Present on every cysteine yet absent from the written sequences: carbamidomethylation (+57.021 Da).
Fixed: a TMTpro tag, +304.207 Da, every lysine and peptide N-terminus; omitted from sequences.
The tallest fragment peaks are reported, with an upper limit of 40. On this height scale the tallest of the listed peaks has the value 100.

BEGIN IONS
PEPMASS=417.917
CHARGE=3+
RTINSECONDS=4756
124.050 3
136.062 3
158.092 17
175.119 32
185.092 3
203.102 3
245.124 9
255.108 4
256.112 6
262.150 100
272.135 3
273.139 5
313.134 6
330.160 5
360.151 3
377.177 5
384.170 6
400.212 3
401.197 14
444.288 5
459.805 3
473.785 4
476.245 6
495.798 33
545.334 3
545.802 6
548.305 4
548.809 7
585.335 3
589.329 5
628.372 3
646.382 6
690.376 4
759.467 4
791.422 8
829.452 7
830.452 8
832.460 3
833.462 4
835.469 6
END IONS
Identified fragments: 262.150 -> y2; 495.798 -> b6^2; 175.119 -> y1; 158.092 -> y1-NH3; 245.124 -> y2-NH3; 791.422 -> y7; 476.245 -> y4; 646.382 -> b3-NH3; 377.177 -> y3; 589.329 -> y5; 690.376 -> y6; 759.467 -> b4-NH3; 185.092 -> TT-H2O internal; 203.102 -> TT internal; 545.334 -> b2-NH3; 360.151 -> y3-NH3
Possible peptides:
  RTTLVDSR | firm
Modifications: only the fixed ones
Chemical formula: C46[13C]7H95N15[15N]2O17
Explained intensity: 67%
Protein match: Nucleoporin SEH1 (SEH1L, Q96EE3)
Residues: 106-113
Species: Homo sapiens
Measured neutral mass: 1250.729 Da
Residues whose order the peaks leave open: none

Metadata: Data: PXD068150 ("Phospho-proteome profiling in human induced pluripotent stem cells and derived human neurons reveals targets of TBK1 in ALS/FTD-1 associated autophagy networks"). The sample material stems from Homo sapiens. Experimental condition: method: TMTpro 18-plex, Orbitrap HCD MS2. Protease used: trypsin. Precursors were fragmented using HCD.